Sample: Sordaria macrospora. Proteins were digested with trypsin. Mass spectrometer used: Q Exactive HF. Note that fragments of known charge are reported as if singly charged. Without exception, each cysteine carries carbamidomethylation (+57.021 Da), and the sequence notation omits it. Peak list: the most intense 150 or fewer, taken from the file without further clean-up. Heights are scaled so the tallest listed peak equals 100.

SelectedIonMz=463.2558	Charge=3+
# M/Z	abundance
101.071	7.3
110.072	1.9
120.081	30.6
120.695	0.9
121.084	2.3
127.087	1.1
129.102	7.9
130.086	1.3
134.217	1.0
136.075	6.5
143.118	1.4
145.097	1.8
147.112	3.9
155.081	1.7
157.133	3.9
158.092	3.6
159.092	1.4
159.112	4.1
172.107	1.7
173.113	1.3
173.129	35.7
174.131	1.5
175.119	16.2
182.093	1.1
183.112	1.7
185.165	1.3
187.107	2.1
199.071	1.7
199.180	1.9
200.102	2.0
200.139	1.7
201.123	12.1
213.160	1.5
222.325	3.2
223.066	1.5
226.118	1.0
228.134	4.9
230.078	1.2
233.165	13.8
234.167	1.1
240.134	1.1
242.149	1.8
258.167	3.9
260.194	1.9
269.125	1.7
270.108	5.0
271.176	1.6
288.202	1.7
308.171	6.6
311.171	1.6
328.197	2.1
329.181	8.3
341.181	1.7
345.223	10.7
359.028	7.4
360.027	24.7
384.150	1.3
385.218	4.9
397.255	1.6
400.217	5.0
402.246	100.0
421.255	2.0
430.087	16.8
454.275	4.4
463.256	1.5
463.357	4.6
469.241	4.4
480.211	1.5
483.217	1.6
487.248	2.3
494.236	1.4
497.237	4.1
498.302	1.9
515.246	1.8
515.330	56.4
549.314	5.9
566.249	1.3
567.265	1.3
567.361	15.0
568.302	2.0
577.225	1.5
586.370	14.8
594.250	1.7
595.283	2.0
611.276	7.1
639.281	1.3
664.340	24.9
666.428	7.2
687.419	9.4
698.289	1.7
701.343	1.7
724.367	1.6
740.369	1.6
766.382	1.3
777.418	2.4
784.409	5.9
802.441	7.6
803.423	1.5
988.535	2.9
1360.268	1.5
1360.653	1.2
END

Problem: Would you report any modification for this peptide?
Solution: No, there is none to report.

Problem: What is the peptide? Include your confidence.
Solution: SLQASVDTAIGGLR, probability 99%

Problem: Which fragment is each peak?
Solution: 101.071 (imm Q); 158.092 (y1-NH3); 159.112 (internal-SV-CO); 172.107 (internal-QA-CO); 173.129 (a2); 174.131 (a2+i); 175.119 (y1); 183.112 (b2-H2O); 187.107 (internal-SV); 200.102 (internal-QA); 201.123 (b2); 228.134 (internal-IGG); 242.149 (internal-LQ); 258.167 (y5(2+)); 271.176 (y2-NH3); 288.202 (y2); 311.171 (b3-H2O); 328.197 (y3-NH3); 329.181 (b3); 345.223 (y3); 385.218 (y4-NH3); 400.217 (b4); 402.246 (y4); 463.256 (prec(3+)); 469.241 (b5-H2O); 487.248 (b5); 498.302 (y5-NH3); 515.330 (y5); 568.302 (b6-H2O); 586.370 (y6); 687.419 (y7); 701.343 (b7); 802.441 (y8); 988.535 (y10)

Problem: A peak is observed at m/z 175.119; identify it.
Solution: m/z 175.119 is identified as y1, representing the last residue (R), charge 1+.